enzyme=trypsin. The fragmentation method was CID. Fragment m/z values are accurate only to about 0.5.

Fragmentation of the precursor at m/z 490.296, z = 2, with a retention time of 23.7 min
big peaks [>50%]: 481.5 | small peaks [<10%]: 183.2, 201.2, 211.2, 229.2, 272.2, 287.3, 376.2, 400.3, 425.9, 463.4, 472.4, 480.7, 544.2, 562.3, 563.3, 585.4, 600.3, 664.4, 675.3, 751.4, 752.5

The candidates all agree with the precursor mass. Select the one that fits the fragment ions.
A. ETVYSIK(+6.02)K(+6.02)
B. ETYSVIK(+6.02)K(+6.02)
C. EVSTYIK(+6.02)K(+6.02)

C fits best. Tally of matched b and y ions: 3 for A, 4 for B and 8 for C.

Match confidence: 99%
Peak identities:
201.2 → a2
287.3 → y2
400.3 → y3
425.9 → y7²⁺
481.5 → precursor-H2O²⁺
563.3 → y4
751.4 → y6
752.5 → y6 iso1